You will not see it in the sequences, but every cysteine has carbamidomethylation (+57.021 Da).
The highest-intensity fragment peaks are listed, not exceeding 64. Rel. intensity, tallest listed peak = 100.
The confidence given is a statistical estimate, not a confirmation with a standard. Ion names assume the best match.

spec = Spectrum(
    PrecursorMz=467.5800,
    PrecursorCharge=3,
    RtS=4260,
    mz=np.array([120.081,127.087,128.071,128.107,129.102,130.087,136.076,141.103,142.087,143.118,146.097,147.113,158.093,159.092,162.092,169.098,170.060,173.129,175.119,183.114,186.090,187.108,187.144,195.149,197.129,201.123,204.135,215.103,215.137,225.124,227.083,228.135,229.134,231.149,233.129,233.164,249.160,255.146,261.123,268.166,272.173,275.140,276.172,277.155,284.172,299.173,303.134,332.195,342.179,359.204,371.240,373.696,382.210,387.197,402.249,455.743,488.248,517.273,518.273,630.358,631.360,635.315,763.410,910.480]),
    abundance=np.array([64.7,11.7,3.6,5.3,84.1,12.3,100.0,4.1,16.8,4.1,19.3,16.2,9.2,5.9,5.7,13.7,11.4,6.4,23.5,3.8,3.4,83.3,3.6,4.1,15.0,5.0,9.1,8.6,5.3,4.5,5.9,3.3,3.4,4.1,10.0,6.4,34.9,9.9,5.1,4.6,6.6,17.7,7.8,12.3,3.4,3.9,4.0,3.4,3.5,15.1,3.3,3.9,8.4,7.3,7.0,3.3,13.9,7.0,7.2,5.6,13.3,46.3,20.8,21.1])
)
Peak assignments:
120.08: imm. F
136.08: imm. Y
158.09: y1-NH3
175.12: y1
187.11: a2
215.10: b2
249.16: internal-YL-CO
255.15: y2-NH3
272.17: y2
276.17: internal-FK
277.16: internal-YL
342.18: y3-NH3
359.20: y3
373.70: y6-NH3²⁺
382.21: y6²⁺
455.74: y7²⁺
488.25: y4
635.32: y5
763.41: y6
910.48: y7
Hits: {"DVYLFKFESPR": "99%"}
Formula: C67H97N15O18 | Calculated monoisotopic mass: 1399.7136 Da | Share of listed intensity explained: 55% | Protein: Lipoprotein (TDE_0731, Q73PR5) | Protein positions: 73-83 | Taxon: Treponema denticola

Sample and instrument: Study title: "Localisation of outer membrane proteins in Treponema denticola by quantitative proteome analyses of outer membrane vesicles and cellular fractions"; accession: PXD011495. Organism(s): Treponema denticola ATCC 35405. The sample: strain: ATCC 35405. The protein sample was treated with trypsin for digestion. Measured on Q Exactive (HCD).